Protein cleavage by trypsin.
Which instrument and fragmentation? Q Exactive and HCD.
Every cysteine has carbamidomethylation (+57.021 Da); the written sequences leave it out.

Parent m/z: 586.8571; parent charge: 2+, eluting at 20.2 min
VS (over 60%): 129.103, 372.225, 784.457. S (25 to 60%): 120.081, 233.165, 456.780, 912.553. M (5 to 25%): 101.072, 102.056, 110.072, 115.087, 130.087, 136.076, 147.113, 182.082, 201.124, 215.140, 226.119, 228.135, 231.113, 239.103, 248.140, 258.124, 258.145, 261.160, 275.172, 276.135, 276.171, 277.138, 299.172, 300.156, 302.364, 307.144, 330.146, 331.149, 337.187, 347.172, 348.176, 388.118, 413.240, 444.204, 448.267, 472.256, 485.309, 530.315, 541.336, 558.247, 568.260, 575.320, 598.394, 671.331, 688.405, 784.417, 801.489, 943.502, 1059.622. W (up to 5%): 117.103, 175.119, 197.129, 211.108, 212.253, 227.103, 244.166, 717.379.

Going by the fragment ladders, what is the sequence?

The precursor appears at m/z 586.8571 with charge 2+; its neutral mass is 1171.700 Da.

Here is the y series, read from the C-terminus and starting from water plus a proton (19.018):
y1 147.113: +128.095 = K
y2 275.172: +128.059 = Q
y3 372.225: +97.053 = P
y4 485.309: +113.084 = L/I
y5 598.394: +113.085 = L/I
y? 784.457: +186.063 = a mass that would fit W, or A + D, or E + G
y? 912.553: +128.096 = K
y? 1059.622: +147.069 = F
How far from the last y ion to MH+? 113.08 = L/I

b-ion ladder, read starting at the N-terminus, from a single proton (1.007):
b2 261.160: +260.153 = a mass that would fit F + L/I
b? 575.320: +314.160 = a mass that would fit K + W
b? 688.405: +113.085 = L/I
b? 801.489: +113.084 = L/I
Going from the last b ion to the whole peptide (MH+ minus water): 353.21 = a gap, left open

Putting the steps together: LFK(186.063 Da)LLPQK. This is not a full sequence. L = Leu or Ile.

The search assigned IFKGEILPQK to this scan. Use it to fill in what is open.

GE weighs 186.064, for the gap of 186.063.
The whole peptide comes to 1171.696 Da, against 1171.700 measured.

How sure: very high, 99%
What each peak is: 101.072 = immonium Q, 102.056 = immonium E, 120.081 = immonium F, 129.103 = y1-H2O, 130.087 = y1-NH3, 147.113 = y1, 226.119 = PQ internal, 233.165 = a2, 258.145 = y2-NH3, 261.160 = b2, 275.172 = y2, 276.171 = FK internal, 300.156 = GEI internal, 372.225 = y3, 413.240 = GEIL internal, 448.267 = y8-NH3++, 456.780 = y8++, 485.309 = y4, 530.315 = y9++, 575.320 = b5, 598.394 = y5, 688.405 = b6, 784.457 = y7, 801.489 = b7, 912.553 = y8, 1059.622 = y9